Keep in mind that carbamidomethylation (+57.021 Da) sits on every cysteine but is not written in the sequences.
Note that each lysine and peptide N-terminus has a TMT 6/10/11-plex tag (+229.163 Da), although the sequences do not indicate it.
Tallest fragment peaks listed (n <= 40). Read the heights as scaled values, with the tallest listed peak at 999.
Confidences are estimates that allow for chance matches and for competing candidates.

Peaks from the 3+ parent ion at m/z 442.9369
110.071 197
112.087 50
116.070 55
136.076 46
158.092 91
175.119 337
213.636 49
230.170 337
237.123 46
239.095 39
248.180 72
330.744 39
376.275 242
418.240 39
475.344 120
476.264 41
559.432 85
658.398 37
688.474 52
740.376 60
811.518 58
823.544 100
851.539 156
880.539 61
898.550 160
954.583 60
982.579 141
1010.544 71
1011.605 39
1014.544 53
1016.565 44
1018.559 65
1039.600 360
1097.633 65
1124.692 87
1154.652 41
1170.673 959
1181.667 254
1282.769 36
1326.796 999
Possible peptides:
  KTYMGLR [secure]
Modifications: only the fixed ones
Calculated mass: 1325.7895 Da
Error: -0.5 ppm
Intensity explained: 51%
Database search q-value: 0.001
Protein: CLIP-associating protein 2 (CLASP2, O75122)
Protein's organism: Homo sapiens
Stretches of unproven order: none
Annotation: 175.119 (y1); 476.264 (y4); 740.376 (y6); 688.474 (b2); 851.539 (b3); 982.579 (b4); 1039.600 (b5); 158.092 (y1-NH3); 559.432 (a1); 823.544 (a3); 954.583 (a4); 1011.605 (a5); 1326.796 (precursor); 112.087 (imm R-NH3); 136.076 (imm Y); 230.170 (whole tag)

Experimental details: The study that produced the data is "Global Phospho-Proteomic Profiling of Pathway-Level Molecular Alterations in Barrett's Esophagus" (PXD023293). Origin (species): Homo sapiens. Conditions of this sample: material: esophageal biopsy; multiplexed: Barrett's esophagus, paired adjacent normal and non-Barrett's control biopsies. Proteins were cut into peptides with trypsin. The peptides were measured on Q Exactive HF-X. Multiply charged fragments may be listed at their singly charged m/z, since the data were charge-deconvoluted.